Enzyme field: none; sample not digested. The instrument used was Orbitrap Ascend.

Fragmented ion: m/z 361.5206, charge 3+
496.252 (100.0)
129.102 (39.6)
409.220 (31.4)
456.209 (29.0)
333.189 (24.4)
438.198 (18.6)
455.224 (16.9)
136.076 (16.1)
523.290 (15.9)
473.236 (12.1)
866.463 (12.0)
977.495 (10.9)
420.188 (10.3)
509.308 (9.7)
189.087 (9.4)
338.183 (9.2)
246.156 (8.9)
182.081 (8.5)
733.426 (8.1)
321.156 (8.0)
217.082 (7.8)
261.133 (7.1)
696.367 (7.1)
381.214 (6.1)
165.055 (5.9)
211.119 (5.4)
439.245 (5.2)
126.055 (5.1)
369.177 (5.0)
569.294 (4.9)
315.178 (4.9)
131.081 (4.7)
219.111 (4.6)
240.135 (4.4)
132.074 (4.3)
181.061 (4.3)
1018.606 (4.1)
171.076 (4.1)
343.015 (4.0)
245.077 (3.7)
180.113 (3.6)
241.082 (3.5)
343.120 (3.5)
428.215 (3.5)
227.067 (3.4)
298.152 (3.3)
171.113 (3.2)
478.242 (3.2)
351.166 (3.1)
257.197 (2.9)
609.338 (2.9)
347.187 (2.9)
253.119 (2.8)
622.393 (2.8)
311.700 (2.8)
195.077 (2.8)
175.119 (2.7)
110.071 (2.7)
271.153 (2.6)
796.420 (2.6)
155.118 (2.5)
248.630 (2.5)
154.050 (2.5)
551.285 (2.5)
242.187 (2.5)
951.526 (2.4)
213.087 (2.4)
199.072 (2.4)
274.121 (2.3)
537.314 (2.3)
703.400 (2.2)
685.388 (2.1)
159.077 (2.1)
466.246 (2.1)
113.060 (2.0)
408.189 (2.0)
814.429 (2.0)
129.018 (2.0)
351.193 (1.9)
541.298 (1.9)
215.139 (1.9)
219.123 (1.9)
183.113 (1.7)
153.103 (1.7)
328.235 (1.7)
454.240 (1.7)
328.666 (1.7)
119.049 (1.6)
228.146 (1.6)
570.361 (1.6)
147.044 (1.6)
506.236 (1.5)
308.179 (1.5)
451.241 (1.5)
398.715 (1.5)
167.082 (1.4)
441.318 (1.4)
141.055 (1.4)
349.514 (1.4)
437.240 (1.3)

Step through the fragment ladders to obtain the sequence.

Precursor m/z 361.5206, charge 3+, neutral mass 1081.540 Da.

From a start of water plus a proton (19.018), the y ions read from the C-terminal end:
y1 182.081: +163.063 = Y
y2 338.183: +156.102 = R
y3 409.220: +71.037 = A
y4 496.252: +87.032 = S
y5 609.338: +113.086 = L/I
y6 696.367: +87.029 = S
Step from the last y ion to MH+: 386.18 = a gap, left open

Partial sequence: [386.18]SLSARY. Any L could be I.

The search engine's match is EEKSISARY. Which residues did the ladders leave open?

Gap 386.18 -> EEK (386.180)
Calculated mass 1081.540 Da; observed 1081.540 Da.

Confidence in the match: 0.99
Assignments: imm. Y = 136.076, y1 = 182.081, b2-18 = 241.082, y4(2+) = 248.630, internal SAR = 315.178, y2-17 = 321.156, b6-18(2+) = 328.666, y2 = 338.183, b3-18 = 369.177, y3 = 409.220, b8(2+) = 451.241, b4-18 = 456.209, y4-18 = 478.242, y4 = 496.252, b5-18 = 569.294, y5 = 609.338, y6 = 696.367